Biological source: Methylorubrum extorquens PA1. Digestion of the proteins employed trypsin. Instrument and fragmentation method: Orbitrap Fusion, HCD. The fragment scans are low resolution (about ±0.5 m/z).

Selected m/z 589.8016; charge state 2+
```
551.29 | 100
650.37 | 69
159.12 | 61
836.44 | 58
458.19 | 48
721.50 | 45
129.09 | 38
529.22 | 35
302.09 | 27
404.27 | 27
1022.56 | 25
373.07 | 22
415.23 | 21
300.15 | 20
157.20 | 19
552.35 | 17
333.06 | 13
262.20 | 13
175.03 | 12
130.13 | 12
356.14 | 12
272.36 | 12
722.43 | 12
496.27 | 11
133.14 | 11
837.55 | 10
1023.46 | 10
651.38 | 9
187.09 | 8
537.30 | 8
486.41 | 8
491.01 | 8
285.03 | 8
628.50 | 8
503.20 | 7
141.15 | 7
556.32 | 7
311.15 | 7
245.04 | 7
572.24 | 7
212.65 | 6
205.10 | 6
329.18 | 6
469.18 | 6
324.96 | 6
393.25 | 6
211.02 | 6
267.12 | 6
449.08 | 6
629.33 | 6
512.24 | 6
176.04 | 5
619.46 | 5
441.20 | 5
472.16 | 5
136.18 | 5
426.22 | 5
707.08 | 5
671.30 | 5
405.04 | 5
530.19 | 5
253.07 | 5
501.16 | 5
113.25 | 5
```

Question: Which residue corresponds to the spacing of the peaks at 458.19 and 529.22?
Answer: The interval measures 71.03 and matches alanine (A), residue mass 71.04.

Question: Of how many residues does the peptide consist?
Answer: It has 10 residues.

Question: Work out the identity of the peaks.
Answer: 175.03 [y1 +R], 262.20 [y2 +S], 333.06 [y3 +A], 404.27 [y4 +A], 551.29 [y5 +F], 650.37 [y6 +V], 721.50 [y7 +A], 836.44 [y8 +D], 1022.56 [y9 +W], 157.20 [b1 +[Carbamyl]-L], 458.19 [b3 +WD], 529.22 [b4 +A], 245.04 [y2-17], 441.20 [b3-17], 129.09 [a1], 159.12 [immonium W], 530.19 [b4 isotope], 552.35 [y5 isotope], 651.38 [y6 isotope], 722.43 [y7 isotope], 837.55 [y8 isotope], 1023.46 [y9 isotope]

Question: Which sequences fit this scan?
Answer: [Carbamyl]-LWDAVFAASR, probability 0.90

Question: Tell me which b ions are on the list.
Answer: b1, b3 and b4.